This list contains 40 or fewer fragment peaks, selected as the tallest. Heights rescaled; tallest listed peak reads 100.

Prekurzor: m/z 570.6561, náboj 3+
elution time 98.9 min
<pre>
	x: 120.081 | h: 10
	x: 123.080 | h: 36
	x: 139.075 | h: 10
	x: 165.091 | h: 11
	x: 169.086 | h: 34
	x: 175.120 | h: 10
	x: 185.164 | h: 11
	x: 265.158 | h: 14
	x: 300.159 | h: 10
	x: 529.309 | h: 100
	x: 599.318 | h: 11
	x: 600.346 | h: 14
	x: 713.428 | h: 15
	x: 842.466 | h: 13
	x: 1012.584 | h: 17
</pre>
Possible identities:
#1 TAGAAQVVGLELAPSAVR 0.90
Modified residues: none | Molecular formula: C74H128N22O24 | Theoretical neutral mass: 1708.9472 Da | Precursor mass error: -0.4 ppm | Matched intensity: 61% | Bonds covered: 7 of 17 | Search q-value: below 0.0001 | Measured neutral mass: 1708.946 Da
Explained peaks: 175.120 is y1 | 529.309 is y5 | 265.158 is y5++ | 600.346 is y6 | 713.428 is y7 | 842.466 is y8 | 1012.584 is y10 | 599.318 is b7

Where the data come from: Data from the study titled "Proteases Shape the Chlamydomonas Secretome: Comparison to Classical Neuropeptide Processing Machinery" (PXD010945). The sample derives from Chlamydomonas reinhardtii. Sample conditions: material: soluble secretome of mating gametes; extract: SDS-PAGE gel slice, tryptic digest. Digestion protease: trypsin. Which instrument? Orbitrap Fusion.